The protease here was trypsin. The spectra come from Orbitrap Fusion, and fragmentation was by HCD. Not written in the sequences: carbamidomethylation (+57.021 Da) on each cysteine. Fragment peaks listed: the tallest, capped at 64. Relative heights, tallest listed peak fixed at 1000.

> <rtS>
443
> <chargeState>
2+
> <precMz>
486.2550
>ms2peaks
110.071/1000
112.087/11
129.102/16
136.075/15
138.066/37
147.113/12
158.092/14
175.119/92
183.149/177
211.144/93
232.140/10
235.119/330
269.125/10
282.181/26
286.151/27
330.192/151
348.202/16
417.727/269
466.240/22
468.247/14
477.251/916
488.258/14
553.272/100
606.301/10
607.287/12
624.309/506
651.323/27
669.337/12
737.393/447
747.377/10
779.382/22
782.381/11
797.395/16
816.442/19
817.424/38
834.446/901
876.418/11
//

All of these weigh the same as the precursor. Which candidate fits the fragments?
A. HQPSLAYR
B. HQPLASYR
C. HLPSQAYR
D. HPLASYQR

The answer is D.

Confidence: 0.99
Marked peaks:
| m/z | ion |
|---|---|
| 175.12 | y1+ |
| 466.24 | y3+ |
| 553.27 | y4+ |
| 624.31 | y5+ |
| 737.39 | y6+ |
| 834.45 | y7+ |
| 417.73 | y7++ |
| 235.12 | b2+ |
| 348.20 | b3+ |
| 669.34 | b6+ |
| 797.40 | b7+ |
| 158.09 | y1-NH3+ |
| 286.15 | y2-NH3+ |
| 606.30 | y5-H2O+ |
| 607.29 | y5-NH3+ |
| 816.44 | y7-H2O+ |
| 817.42 | y7-NH3+ |
| 330.19 | b3-H2O+ |
| 488.26 | b5-H2O+ |
| 651.32 | b6-H2O+ |
| 779.38 | b7-H2O+ |
| 477.25 | precursor-H2O++ |
| 183.15 | PL-CO internal |
| 211.14 | PL internal |
| 282.18 | PLA internal |
| 110.07 | imm. H |
| 112.09 | imm. R-NH3 |
| 136.08 | imm. Y |